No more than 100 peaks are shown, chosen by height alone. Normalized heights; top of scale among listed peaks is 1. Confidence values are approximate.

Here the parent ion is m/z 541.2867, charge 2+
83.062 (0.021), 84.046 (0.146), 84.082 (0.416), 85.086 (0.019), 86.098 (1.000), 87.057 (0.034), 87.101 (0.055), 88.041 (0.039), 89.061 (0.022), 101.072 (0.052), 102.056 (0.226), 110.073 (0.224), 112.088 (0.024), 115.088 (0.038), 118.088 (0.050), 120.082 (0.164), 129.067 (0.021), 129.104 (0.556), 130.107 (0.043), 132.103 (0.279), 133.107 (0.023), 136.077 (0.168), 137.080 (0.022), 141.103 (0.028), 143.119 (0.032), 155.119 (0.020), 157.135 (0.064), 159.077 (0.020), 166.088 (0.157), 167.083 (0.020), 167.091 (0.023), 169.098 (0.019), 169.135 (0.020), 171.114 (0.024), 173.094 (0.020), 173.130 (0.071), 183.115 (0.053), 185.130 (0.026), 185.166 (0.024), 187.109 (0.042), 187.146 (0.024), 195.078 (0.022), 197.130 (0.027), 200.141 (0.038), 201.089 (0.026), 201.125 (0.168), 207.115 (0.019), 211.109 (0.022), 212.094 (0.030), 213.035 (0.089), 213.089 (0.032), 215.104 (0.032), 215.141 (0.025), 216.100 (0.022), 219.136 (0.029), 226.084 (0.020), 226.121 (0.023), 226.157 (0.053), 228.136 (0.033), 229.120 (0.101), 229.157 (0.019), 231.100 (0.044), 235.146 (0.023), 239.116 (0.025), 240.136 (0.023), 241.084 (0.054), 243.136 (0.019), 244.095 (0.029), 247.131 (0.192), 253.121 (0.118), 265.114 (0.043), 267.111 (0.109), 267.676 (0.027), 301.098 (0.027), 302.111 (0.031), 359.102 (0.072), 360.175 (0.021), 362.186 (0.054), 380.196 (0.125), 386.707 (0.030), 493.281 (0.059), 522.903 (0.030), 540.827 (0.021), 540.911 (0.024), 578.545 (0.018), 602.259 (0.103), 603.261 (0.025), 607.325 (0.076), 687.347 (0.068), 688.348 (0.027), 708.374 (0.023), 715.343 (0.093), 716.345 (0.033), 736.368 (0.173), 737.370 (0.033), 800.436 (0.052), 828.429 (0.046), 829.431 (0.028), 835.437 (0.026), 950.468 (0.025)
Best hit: HEILNEVDL
Certainty: very strong
Other possibilities: -
Elemental formula: C47H76N12O17
Calculated monoisotopic mass: 1080.5451 Da
Share of listed intensity explained: 43%
Backbone bonds with an ion: 7 of 8
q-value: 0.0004
Source protein: Glycerol-3-phosphate dehydrogenase, mitochondrial (GPD2, P43304)
Protein positions: 665-673
Taxon: Homo sapiens
Neutral mass: 1080.559 Da
Peak assignments: {"86.098": "imm(L/I)", "132.103": "y(1)", "102.056": "imm(E)", "110.073": "imm(H)", "247.131": "y(2)", "736.368": "b(6)", "84.046": "imm(E-H2O)", "380.196": "b(3)", "267.111": "b(2)", "229.120": "y(2)-H2O", "607.325": "b(5)", "493.281": "b(4)", "87.101": "imm(L/I) 13C", "362.186": "b(3)-H2O", "88.041": "imm(D)", "87.057": "imm(N)", "737.370": "b(6) 13C", "835.437": "b(7)", "950.468": "b(8)", "239.116": "a(2)", "708.374": "a(6)", "133.107": "y(1) 13C", "360.175": "b(6)-NH3++"}

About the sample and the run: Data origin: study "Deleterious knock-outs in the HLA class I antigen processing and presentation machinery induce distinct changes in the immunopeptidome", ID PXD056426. The biological source of the sample is Homo sapiens. Sample conditions: strain: HAP1; material: cultured cells; extract: HLA class I immunopeptides (W6/32 immunoprecipitation). No protease was used to prepare these peptides. Setup: Q Exactive HF, HCD.